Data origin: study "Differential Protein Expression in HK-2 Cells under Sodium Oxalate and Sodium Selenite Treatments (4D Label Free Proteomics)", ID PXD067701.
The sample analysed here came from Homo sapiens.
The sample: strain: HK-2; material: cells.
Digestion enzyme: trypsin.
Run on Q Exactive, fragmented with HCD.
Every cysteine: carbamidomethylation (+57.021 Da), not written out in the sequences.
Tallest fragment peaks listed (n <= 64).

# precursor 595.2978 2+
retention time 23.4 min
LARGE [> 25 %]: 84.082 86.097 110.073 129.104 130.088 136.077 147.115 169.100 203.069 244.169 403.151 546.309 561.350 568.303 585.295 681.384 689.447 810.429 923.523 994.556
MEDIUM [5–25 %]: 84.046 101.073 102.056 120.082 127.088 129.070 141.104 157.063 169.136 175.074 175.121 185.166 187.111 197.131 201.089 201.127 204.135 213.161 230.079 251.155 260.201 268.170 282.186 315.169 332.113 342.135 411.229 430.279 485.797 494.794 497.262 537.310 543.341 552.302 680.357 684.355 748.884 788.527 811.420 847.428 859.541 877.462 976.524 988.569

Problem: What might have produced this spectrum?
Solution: GGDIYVPEDPK [0.99]

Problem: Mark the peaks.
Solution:
imm E-H2O	84.046
imm K-NH3	84.082
imm L/I	86.097
imm E	102.056
y1-H2O	129.104
y1-NH3	130.088
imm Y	136.077
y1	147.115
b3	230.079
y2	244.169
PED internal	342.135
y5	585.295
y7	847.428